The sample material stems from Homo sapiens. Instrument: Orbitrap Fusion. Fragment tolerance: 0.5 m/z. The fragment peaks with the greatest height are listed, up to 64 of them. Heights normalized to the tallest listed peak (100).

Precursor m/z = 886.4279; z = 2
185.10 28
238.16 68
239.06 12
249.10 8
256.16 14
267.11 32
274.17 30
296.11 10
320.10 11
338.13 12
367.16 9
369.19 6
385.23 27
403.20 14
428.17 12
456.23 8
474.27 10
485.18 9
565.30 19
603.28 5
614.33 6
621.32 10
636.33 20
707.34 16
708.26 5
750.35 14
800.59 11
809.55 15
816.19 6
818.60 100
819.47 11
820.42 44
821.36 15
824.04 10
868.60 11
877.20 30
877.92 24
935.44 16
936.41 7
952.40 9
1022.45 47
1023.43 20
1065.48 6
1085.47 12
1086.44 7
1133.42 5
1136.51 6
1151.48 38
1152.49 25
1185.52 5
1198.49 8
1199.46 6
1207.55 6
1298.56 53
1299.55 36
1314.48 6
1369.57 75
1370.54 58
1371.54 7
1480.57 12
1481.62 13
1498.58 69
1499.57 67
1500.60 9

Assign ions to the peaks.
185.10 y1, 256.16 b2-H2O, 274.17 b2, 385.23 b3-H2O, 403.20 b3, 428.17 y3, 456.23 b4-H2O, 474.27 b4, 565.30 y4, 603.28 b5-H2O, 621.32 b5, 636.33 y5, 707.34 y6, 708.26 y6 iso1, 750.35 b6, 818.60 y14++, 820.42 y7, 821.36 y7 iso1, 877.20 precursor-H2O++, 935.44 y8, 936.41 y8 iso1, 952.40 b8, 1022.45 y9, 1023.43 y9 iso1, 1065.48 b9, 1133.42 y10-H2O, 1136.51 b10, 1151.48 y10, 1152.49 y10 iso1, 1207.55 b11, 1298.56 y11, 1299.55 y11 iso1, 1369.57 y12, 1370.54 y12 iso1, 1480.57 y13-H2O, 1481.62 y13-NH3, 1498.58 y13, 1499.57 y13 iso1

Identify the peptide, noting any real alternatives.
K[Label:13C(6)15N(2)]HEAFESDLAAHQDR[Label:13C(6)15N(4)] (prob. 99%)

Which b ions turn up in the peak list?
b2, b3, b4, b5, b6, b8, b9, b10 and b11.

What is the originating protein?
Alpha-actinin-1 (ACTN1, P12814), residues 436 to 450 (other genes whose proteins hold it: 2).

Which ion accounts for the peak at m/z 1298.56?
The peak at m/z 1298.56 is y11: the last 11 residues (FESDLAAHQDR), charge 1+.